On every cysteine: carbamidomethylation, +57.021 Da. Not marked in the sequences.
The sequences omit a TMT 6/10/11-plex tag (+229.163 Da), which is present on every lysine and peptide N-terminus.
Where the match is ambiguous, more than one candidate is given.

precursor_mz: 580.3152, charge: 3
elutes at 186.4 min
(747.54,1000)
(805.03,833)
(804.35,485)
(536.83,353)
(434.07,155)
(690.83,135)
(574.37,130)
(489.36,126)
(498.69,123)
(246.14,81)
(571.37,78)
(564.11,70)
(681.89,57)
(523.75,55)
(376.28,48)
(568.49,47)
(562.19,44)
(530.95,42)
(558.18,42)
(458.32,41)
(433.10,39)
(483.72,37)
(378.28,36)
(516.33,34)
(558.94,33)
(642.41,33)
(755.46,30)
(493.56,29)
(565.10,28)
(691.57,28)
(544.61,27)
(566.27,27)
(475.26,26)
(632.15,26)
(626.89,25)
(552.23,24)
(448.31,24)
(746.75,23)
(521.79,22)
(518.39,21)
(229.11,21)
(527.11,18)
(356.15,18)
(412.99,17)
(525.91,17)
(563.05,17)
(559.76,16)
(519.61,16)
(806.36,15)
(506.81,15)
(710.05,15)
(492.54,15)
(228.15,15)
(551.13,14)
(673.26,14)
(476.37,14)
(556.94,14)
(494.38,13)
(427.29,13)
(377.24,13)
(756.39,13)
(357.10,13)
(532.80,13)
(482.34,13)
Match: LVEALCAEHQINL (99%)
Calculated monoisotopic mass: 1737.9286 Da; Precursor mass error: -2.8 ppm; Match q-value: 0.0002; Measured neutral mass: 1737.924 Da; Peptide ends: one end was not made by the enzyme
Peak assignments: y2+ (246.14), b6++ (458.32), b3+ (571.37), precursor-H2O+++ (574.37), b9++ (626.89), b4+ (642.41), b10++ (690.83), b11++ (747.54), b5+ (755.46), b5+ isotope (756.39), b12++ (804.35)

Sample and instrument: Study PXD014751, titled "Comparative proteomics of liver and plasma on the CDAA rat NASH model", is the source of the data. The specimen is from Rattus norvegicus. Conditions of this sample: strain: Han Wistar (RjHan:WI); time: 12 weeks on diet; diet: CDAA and CSAA animals mixed in one TMT plex. The protease used was trypsin. MS2 spectra: CID, acquired on Orbitrap Fusion Lumos. The fragment scans are low resolution (about ±0.5 m/z).